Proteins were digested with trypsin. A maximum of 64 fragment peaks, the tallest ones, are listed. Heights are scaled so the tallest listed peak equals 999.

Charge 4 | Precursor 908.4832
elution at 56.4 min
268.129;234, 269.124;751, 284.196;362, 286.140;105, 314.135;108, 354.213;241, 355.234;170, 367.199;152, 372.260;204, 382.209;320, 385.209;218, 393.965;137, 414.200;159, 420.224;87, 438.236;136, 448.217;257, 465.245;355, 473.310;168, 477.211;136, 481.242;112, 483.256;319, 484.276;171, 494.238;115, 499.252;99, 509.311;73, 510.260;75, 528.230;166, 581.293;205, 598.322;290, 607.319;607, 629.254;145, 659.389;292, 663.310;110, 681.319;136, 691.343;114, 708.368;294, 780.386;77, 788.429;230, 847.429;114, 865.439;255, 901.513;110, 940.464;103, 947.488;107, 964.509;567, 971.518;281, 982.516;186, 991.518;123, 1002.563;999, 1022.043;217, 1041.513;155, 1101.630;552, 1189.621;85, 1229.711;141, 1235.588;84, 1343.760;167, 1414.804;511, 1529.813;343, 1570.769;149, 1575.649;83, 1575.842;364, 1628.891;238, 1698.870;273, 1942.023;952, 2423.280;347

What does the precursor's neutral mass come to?
3629.904 Da; that is (m/z − 1.00728) times 4.

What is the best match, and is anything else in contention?
#1 AIVAENPSTVPGAPGNLTPTDVDANKVTLEWTKPK | almost certain, 99%

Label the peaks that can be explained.
y8 1002.563 | y17 1942.023 | int(PGN) 269.124 | b10-18 964.509 | y9 1101.630 | y12 1414.804 | b3 284.196 | y13 1529.813 | int(PGNL) 382.209 | int(PGNLT) 483.256 | y5 659.389 | b6 598.322 | y17(2+) 971.518 | b9-18 865.439 | y14 1628.891 | int(PST-18) 268.129 | y6 788.429 | int(PSTV) 385.209 | y18(2+) 1022.043 | b6-17 581.293 | y3 372.260 | b10 982.516 | b5 484.276 | b4 355.234 | y4 473.310 | y11 1343.760 | int(PTDVD) 528.230 | int(VAEN) 414.200 | y10 1229.711 | int(PGAPGN) 494.238 | y7 901.513 | int(PTD) 314.135 | int(PST) 286.140 | b13-18 1189.621

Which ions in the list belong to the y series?
y3, y4, y5, y6, y7, y8, y9, y10, y11, y12, y13, y14, y17 and y18.

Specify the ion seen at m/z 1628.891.
mz=1628.891; ion=y14; description=the last 14 residues (VDANKVTLEWTKPK), charge 1+

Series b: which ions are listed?
b3, b4, b5, b6 and b10.

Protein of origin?
non-specific serine/threonine protein kinase (A0A5K4ELN3), residues 2455 to 2489; number of other genes with the same peptide: 1.